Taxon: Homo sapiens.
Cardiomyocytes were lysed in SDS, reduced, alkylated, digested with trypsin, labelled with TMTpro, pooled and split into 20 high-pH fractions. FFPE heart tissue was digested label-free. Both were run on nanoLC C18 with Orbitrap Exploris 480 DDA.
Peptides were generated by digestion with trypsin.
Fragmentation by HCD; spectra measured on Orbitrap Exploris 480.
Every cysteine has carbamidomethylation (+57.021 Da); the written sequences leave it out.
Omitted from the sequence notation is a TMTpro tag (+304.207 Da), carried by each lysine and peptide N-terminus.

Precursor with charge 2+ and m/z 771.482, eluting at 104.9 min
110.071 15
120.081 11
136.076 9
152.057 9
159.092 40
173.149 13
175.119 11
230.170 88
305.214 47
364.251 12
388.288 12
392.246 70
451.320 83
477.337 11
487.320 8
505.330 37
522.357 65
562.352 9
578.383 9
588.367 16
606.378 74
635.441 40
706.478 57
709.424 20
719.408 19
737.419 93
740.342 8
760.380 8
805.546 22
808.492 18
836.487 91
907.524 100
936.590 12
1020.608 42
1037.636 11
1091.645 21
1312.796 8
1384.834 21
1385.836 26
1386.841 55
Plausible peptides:
1. SLTMVALAK: 0.99
Molecular formula: C57[13C]14H126N12[15N]4O18S
Calculated mass: 1540.9508 Da
Bonds covered: 8 of 8
Protein match: Serine beta-lactamase-like protein LACTB, mitochondrial (LACTB, P83111)
Fragment assignments: 451.320 [y1 +K] | 522.357 [y2 +A] | 635.441 [y3 +L] | 706.478 [y4 +A] | 805.546 [y5 +V] | 936.590 [y6 +M] | 1037.636 [y7 +T] | 392.246 [b1 +S] | 505.330 [b2 +L] | 606.378 [b3 +T] | 737.419 [b4 +M] | 836.487 [b5 +V] | 907.524 [b6 +A] | 1020.608 [b7 +L] | 1091.645 [b8 +A] | 487.320 [b2-H2O] | 588.367 [b3-H2O] | 719.408 [b4-H2O] | 364.251 [a1] | 477.337 [a2] | 578.383 [a3] | 709.424 [a4] | 808.492 [a5] | 305.214 [intact tag]